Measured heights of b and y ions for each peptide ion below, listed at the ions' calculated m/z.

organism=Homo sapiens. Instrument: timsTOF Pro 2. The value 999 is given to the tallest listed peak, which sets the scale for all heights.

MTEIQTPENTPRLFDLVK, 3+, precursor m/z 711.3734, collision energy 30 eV
359.265/584 <y3+>, 362.138/999 <b3+>, 544.827/934 <y9++>, 603.281/700 <b5+>
704.328/804 <b6+>, 714.896/720 <y12++>, 765.420/954 <y13++>, 829.449/979 <y14++>
885.991/895 <y15++>, 950.512/272 <y16++>, 1001.036/558 <y17++>

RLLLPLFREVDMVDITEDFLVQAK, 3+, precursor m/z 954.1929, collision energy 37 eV
445.277/352 <y4+>, 475.253/489 <y8++>, 496.361/639 <b4+>, 569.858/690 <b9++>
676.906/647 <b11++>, 705.429/963 <y6+>, 956.540/999 <b16++>, 1078.575/158 <b18++>
1152.109/755 <b19++>, 1208.651/647 <b20++>, 1239.651/431 <y21++>

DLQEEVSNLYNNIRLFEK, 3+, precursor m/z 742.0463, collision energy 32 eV
229.118/304 <b2+>, 276.155/241 <y2+>, 346.708/290 <y5++>, 357.177/278 <b3+>
486.219/278 <b4+>, 517.293/224 <y8++>, 536.308/187 <y4+>, 598.825/528 <y9++>
615.262/295 <b5+>, 655.367/116 <y10++>, 692.409/153 <y5+>, 712.388/315 <y11++>
714.330/272 <b6+>, 755.904/815 <y12++>, 801.362/133 <b7+>, 805.438/338 <y13++>
869.960/423 <y14++>, 919.536/241 <y7+>, 934.481/999 <y15++>, 998.510/292 <y16++>
1028.490/187 <b9+>, 1033.579/156 <y8+>, 1196.642/315 <y9+>, 1309.726/216 <y10+>
1510.801/142 <y12+>

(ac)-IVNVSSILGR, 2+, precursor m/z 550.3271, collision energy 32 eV
369.213/177 <b3+>, 468.282/108 <b4+>, 545.341/141 <y5+>, 632.373/559 <y6+>
642.346/124 <b6+>, 731.441/999 <y7+>, 755.430/94 <b7+>, 925.535/80 <b9+>

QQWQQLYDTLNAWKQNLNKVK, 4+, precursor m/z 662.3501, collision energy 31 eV
257.124/669 <b2+>, 443.204/368 <b3+>, 488.319/306 <y4+>, 571.262/258 <b4+>
614.862/497 <y10++>, 671.883/813 <y11++>, 699.321/640 <b5+>, 715.446/335 <y6+>
778.949/454 <y13++>, 812.405/296 <b6+>, 836.462/272 <y14++>, 843.505/277 <y7+>
902.444/416 <b14++>, 917.994/999 <y15++>, 971.600/229 <y8+>, 974.536/550 <y16++>
1191.543/105 <b9+>

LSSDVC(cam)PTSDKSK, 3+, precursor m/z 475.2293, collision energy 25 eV
381.703/553 <y7++>, 403.182/374 <b4+>, 502.251/243 <b5+>, 564.299/326 <y5+>
612.282/442 <y11++>, 655.798/717 <y12++>, 665.346/446 <y6+>, 762.399/999 <y7+>
922.430/84 <y8+>, 1021.498/247 <y9+>, 1136.525/318 <y10+>

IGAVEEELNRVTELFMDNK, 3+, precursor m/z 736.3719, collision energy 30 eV
242.150/500 <b3+>, 341.218/396 <b4+>, 470.261/777 <b5+>, 507.223/364 <y4+>
556.291/358 <b10++>, 599.304/337 <b6+>, 656.349/54 <b12++>, 683.843/413 <y11++>
720.870/434 <b13++>, 740.385/223 <y12++>, 767.376/423 <y6+>, 777.412/999 <b14++>
869.427/538 <y14++>, 896.418/402 <y7+>, 933.949/445 <y15++>, 973.980/103 <b17++>
983.483/912 <y16++>, 997.466/565 <y8+>, 1019.002/304 <y17++>, 1047.512/461 <y18++>
1210.643/375 <b11+>

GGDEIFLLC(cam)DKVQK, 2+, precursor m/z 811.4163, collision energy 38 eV
230.077/999 <b3+>, 359.120/842 <b4+>, 472.204/582 <b5+>, 617.362/460 <y5+>
732.356/374 <b7+>, 845.440/808 <b8+>, 890.476/634 <y7+>, 1003.560/817 <y8+>
1150.629/261 <y9+>

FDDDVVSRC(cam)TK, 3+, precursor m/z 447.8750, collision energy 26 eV
147.113/311 <y1+>, 263.103/313 <b2+>, 375.700/225 <y6++>, 378.130/118 <b3+>
408.191/236 <y3+>, 425.234/547 <y7++>, 482.748/320 <y8++>, 493.157/209 <b4+>
540.261/606 <y9++>, 564.292/186 <y4+>, 592.225/243 <b5+>, 597.775/534 <y10++>
598.256/236 <b10++>, 651.324/999 <y5+>, 691.293/243 <b6+>, 750.393/250 <y6+>
849.461/229 <y7+>, 964.488/136 <y8+>

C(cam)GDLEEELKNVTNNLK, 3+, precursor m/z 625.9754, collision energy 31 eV
260.197/307 <y2+>, 333.086/376 <b3+>, 374.240/215 <y3+>, 446.170/119 <b4+>
465.772/253 <y8++>, 488.283/232 <y4+>, 522.314/228 <y9++>, 575.213/349 <b5+>
586.835/161 <y10++>, 589.330/587 <y5+>, 594.764/245 <b10++>, 651.357/351 <y11++>
688.399/519 <y6+>, 704.256/274 <b6+>, 715.878/999 <y12++>, 751.843/157 <b13++>
772.420/688 <y13++>, 802.442/598 <y7+>, 808.865/119 <b14++>, 829.933/765 <y14++>
833.298/353 <b7+>, 858.444/623 <y15++>, 865.407/52 <b15++>, 930.537/545 <y8+>
946.382/253 <b8+>, 1043.621/188 <y9+>, 1074.477/123 <b9+>, 1172.663/209 <y10+>
1301.706/27 <y11+>